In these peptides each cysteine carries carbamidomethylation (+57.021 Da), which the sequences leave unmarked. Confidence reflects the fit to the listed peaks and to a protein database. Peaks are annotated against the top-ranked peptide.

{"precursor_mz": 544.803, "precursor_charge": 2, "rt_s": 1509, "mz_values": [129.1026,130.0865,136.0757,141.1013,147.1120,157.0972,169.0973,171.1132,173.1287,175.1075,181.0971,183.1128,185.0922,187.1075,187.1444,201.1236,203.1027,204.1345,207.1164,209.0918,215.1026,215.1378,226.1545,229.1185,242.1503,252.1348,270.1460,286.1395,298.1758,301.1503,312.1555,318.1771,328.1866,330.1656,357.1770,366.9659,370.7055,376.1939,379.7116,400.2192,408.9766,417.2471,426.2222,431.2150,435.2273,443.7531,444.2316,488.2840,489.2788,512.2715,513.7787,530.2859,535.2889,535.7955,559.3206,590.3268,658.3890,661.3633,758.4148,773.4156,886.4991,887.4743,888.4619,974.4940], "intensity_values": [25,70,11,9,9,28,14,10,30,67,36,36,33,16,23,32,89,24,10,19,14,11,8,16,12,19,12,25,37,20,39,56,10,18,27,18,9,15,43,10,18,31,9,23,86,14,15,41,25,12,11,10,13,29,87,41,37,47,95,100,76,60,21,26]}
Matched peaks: 147.1120 = y1 +K; 204.1345 = y2 +G; 318.1771 = y3 +N; 417.2471 = y4 +V; 488.2840 = y5 +A; 559.3206 = y6 +A; 658.3890 = y7 +V; 773.4156 = y8 +D; 886.4991 = y9 +I; 443.7531 = y9^2+; 203.1027 = b2 +TT; 431.2150 = b4 +ID; 530.2859 = b5 +V; 129.1026 = y1-18; 130.0865 = y1-17; 187.1075 = y2-17; 301.1503 = y3-17; 400.2192 = y4-17; 185.0922 = b2-18; 298.1758 = b3-18; 512.2715 = b5-18; 175.1075 = a2; 535.7955 = prec-18^2+; 171.1132 = internal-VA; 187.1444 = internal-TI-28; 201.1236 = internal-ID-28; 215.1026 = internal-DV; 215.1378 = internal-TI; 229.1185 = internal-ID; 242.1503 = internal-VAA; 286.1395 = internal-DVA; 312.1555 = internal-TID-18; 328.1866 = internal-IDV; 330.1656 = internal-TID; 357.1770 = internal-DVAA
Likeliest peptide: TTIDVAAVNGK
Probability: 99%
Modifications: none | Chemical formula: C46H81N13O17 | Calculated mass: 1087.5873 Da | Intensity explained: 59% | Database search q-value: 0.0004 | Species: Dictyostelium discoideum

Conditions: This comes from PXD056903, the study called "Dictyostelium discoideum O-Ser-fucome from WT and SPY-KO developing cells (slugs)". Sample species: Dictyostelium discoideum. Conditions of this sample: strain: AX3; genotype: wild type; treatment: immunoprecipitation with anti-O-Ser-fucose antibody; extract: anti-FOS immunoprecipitate. Digested with trypsin. MS/MS on Q Exactive Plus, fragmentation by HCD.